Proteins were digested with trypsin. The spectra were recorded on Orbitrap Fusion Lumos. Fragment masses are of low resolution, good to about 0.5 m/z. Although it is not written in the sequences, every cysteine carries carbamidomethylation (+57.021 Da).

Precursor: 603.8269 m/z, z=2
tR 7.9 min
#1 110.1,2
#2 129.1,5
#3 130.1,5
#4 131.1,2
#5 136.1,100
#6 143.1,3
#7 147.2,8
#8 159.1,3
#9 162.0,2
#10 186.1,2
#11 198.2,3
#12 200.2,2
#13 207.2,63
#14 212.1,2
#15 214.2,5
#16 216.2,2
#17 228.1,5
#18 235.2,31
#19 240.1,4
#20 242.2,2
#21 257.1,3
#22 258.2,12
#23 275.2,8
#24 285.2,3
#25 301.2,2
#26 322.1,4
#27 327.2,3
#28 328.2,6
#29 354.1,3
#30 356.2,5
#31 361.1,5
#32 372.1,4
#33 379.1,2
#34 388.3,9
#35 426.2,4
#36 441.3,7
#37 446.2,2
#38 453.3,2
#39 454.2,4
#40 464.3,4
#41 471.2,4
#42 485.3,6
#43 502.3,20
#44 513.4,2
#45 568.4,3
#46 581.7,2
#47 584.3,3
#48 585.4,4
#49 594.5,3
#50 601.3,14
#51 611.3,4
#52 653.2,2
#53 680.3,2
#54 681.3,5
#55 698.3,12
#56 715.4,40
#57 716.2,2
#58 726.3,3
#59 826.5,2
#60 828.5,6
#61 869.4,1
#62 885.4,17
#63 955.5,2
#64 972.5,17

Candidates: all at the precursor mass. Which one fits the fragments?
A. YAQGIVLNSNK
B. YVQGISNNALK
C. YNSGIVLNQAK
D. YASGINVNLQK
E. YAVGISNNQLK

D, i.e. YASGINVNLQK. b and y ions matched: 3 for A, 1 for B, 1 for C, 13 for D and 5 for E.

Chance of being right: 0.99
Fragment matches: 129.1 -> y1-H2O+; 147.2 -> y1+; 207.2 -> a2+; 235.2 -> b2+; 257.1 -> y2-H2O+; 258.2 -> y2-NH3+; 275.2 -> y2+; 301.2 -> y5++; 322.1 -> b3+; 361.1 -> b4-H2O+; 379.1 -> b4+; 388.3 -> y3+; 464.3 -> a5+; 485.3 -> y4-NH3+; 502.3 -> y4+; 584.3 -> y5-NH3+; 601.3 -> y5+; 698.3 -> y6-NH3+; 715.4 -> y6+; 828.5 -> y7+; 885.4 -> y8+; 955.5 -> y9-NH3+; 972.5 -> y9+